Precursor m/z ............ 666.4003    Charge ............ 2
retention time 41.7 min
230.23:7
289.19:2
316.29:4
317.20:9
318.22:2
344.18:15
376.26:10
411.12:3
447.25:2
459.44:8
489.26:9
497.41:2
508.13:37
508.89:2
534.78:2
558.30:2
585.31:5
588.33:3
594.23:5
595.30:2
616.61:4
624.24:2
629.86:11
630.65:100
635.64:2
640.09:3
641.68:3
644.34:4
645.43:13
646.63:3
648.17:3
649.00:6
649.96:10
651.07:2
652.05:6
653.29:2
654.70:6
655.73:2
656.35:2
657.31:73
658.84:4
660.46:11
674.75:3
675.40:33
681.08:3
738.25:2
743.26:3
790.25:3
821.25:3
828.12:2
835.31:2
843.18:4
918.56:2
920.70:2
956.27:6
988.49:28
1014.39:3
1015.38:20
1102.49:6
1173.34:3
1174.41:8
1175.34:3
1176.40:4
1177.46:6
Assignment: [TMT6plex]-NPTDSVLK[TMT6plex] - confident
PTMs: a TMT 6/10/11-plex tag on the N-terminus and a TMT 6/10/11-plex tag on K8
Molecular formula: C53[13C]8H104N12[15N]2O18
Theoretical neutral mass: 1330.7862 Da
Matched intensity: 18%
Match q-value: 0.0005
Order not fixed by the main ion series: P2-D4
Fragment assignments:
  316.29 a1
  344.18 b1
  376.26 y1
  489.26 y2
  588.33 y3
  675.40 y4
  988.49 y7

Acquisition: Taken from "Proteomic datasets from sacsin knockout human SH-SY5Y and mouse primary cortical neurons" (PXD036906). The biological source of the sample is Mus musculus. Protein digestion was performed with trypsin. Precursors were fragmented using CID. MS2 resolution: low (0.5 m/z tolerance).